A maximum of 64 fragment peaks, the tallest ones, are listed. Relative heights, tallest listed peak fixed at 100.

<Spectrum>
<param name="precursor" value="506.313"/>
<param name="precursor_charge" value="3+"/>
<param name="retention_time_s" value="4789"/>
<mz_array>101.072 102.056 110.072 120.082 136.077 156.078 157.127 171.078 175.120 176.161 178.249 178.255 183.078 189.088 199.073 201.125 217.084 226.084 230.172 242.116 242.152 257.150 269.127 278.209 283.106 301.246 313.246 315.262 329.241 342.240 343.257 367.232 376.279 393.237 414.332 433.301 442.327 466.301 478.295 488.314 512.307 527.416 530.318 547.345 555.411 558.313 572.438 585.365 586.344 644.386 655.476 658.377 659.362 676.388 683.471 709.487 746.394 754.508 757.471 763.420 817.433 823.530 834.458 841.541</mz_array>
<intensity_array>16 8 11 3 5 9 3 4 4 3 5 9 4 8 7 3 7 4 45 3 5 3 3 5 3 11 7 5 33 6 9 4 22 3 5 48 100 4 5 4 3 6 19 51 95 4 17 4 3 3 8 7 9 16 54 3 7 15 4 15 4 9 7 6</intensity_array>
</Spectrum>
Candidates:
#1 (+229.16)-VLLQASENGK(+229.16)	near certain, 99%
Monoisotopic mass: 1515.9026 Da
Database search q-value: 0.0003
Observed mass: 1515.917 Da
Stretches of unproven order: none
Annotation: {"101.07": "immonium Q", "102.06": "immonium E", "189.09": "internal-SE-CO", "199.07": "internal-SE-H2O", "217.08": "internal-SE", "230.17": "intact tag", "242.15": "internal-LQ", "301.25": "a1", "329.24": "b1", "376.28": "y1", "414.33": "a2", "433.30": "y2", "442.33": "b2", "527.42": "a3", "530.32": "y3-NH3", "547.35": "y3", "555.41": "b3", "655.48": "a4", "658.38": "y4-H2O", "659.36": "y4-NH3", "676.39": "y4", "683.47": "b4", "746.39": "y5-NH3", "754.51": "b5", "763.42": "y5", "817.43": "y6-NH3", "823.53": "b6-H2O", "834.46": "y6", "841.54": "b6"}

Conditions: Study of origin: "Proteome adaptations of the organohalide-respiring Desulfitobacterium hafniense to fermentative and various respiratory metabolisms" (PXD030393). The sample analysed here came from Desulfitobacterium hafniense DCB-2. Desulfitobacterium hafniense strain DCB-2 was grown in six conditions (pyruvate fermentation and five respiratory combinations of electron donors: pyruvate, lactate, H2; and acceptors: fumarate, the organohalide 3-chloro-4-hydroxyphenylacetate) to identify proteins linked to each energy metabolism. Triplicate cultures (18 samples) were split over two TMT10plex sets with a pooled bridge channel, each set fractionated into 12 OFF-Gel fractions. Experimental condition: strain: DCB-2; material: cells; extract: OFF-Gel peptide fraction; fraction: 05. enzyme=trypsin. Run on Orbitrap Fusion Lumos, fragmented with HCD.